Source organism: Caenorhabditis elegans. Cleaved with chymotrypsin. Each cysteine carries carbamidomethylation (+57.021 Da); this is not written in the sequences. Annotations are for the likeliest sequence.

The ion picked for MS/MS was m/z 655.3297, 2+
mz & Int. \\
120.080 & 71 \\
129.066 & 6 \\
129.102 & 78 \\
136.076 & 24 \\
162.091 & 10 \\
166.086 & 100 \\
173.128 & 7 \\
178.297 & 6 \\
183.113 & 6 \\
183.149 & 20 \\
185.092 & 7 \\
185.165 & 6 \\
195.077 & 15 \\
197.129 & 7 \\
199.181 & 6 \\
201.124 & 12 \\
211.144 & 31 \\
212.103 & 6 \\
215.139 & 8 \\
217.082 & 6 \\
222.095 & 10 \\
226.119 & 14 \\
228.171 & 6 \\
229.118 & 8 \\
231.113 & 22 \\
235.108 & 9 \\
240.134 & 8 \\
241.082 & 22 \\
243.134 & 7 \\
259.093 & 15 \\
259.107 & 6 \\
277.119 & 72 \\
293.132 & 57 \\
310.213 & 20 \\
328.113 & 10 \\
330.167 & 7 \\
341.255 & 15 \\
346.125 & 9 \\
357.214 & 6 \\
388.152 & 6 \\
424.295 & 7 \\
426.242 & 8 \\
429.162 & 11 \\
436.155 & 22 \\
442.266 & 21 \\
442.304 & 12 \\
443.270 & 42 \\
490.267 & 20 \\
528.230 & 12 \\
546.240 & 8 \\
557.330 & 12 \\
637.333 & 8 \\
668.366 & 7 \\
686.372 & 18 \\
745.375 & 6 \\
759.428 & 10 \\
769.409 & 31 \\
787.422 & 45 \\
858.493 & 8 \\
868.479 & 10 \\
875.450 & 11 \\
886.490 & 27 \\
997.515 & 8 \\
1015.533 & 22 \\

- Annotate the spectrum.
  * 166.086 = y(1)
* 341.255 = b(3)
* 442.304 = b(4)
* 557.330 = b(5)
* 686.372 = b(6)
* 787.422 = b(7)
* 886.490 = b(8)
* 1015.533 = b(9)
* 277.119 = y(2)-18
* 424.295 = b(4)-18
* 668.366 = b(6)-18
* 769.409 = b(7)-18
* 868.479 = b(8)-18
* 997.515 = b(9)-18
* 759.428 = a(7)
* 858.493 = a(8)
* 328.113 = int TDE-18
* 330.167 = int ETV
* 346.125 = int TDE
* 120.080 = Imm-F

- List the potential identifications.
    KLVTDETVEEF | high

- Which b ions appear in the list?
  b3, b4, b5, b6, b7, b8 and b9.